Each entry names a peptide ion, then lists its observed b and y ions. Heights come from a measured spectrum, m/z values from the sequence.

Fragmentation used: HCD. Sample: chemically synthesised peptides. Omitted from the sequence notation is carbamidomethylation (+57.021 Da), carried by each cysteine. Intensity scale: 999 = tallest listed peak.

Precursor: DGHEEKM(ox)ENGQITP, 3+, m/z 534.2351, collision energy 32
116.071 999 y1
217.118 116 y2
310.115 55 b3
439.157 51 b4
543.711 19 b9++
568.200 52 b5
572.222 65 b10++
636.251 245 b11++
692.794 65 b12++
696.295 15 b6
972.373 17 b8

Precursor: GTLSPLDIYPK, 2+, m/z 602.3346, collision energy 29
147.113 22 y1
159.076 93 b2
244.166 177 y2
272.160 61 b3
359.193 179 b4
374.716 3 y6++
407.229 146 y3
423.242 497 y7++
466.758 116 y8++
520.313 75 y4
523.300 4 y9++
569.329 4 b6
635.340 87 y5
684.356 6 b7
748.424 72 y6
797.440 6 b8
845.477 999 y7
932.509 559 y8
960.504 5 b9
1045.593 123 y9

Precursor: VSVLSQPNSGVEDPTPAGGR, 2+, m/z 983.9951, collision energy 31
175.119 30 y1
187.108 90 b2
232.140 20 y2
286.176 198 b3
289.162 74 y3
399.260 106 b4
457.252 263 y5
486.292 48 b5
614.351 48 b6
655.352 877 y7
677.323 147 y14++
741.353 15 y15++
770.379 117 y8
899.422 107 y9
998.490 48 y10
1055.512 129 y11
1142.544 67 y12
1256.587 51 y13
1353.639 999 y14
1481.698 63 y15
1568.730 131 y16

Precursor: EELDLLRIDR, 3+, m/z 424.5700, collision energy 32
175.119 203 y1
259.092 20 b2
280.169 52 y4++
290.146 19 y2
336.711 173 y5++
393.253 724 y6++
403.230 57 y3
450.767 999 y7++
507.309 656 y8++
559.331 2 y4
571.830 76 y9++
672.415 1 y5

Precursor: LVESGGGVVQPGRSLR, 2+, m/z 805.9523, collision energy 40
175.119 823 y1
213.160 999 b2
288.203 111 y2
342.202 151 b3
375.235 226 y3
429.234 62 b4
456.772 98 y8++
506.307 41 y9++
531.336 28 y4
534.817 61 y10++
543.277 12 b6
563.328 71 y11++
588.358 20 y5
591.839 102 y12++
600.299 111 b7
635.355 480 y13++
685.410 213 y6
699.367 71 b8
699.876 221 y14++
749.410 151 y15++
798.436 25 b9
813.469 59 y7
912.537 93 y8
926.494 13 b10
1011.606 9 y9
1068.627 30 y10
1125.649 26 y11
1182.670 56 y12
1236.670 19 b13
1269.702 88 y13
1323.702 27 b14
1398.745 72 y14
1436.786 24 b15

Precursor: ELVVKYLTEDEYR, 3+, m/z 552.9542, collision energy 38
175.119 460 y1
243.134 266 b2
338.182 999 y2
342.202 56 b3
423.260 169 b7++
467.225 753 y3
582.252 947 y4
608.796 172 y9++
707.864 14 y11++
711.294 725 y5
732.429 17 b6
812.342 996 y6
925.426 685 y7
1088.490 914 y8
1216.584 161 y9

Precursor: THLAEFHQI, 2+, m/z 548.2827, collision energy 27
239.114 999 b2
260.160 299 y2
352.198 286 b3
482.735 349 b8++
497.759 303 y8++
699.346 306 b6
744.367 556 y6
836.405 255 b7
857.452 831 y7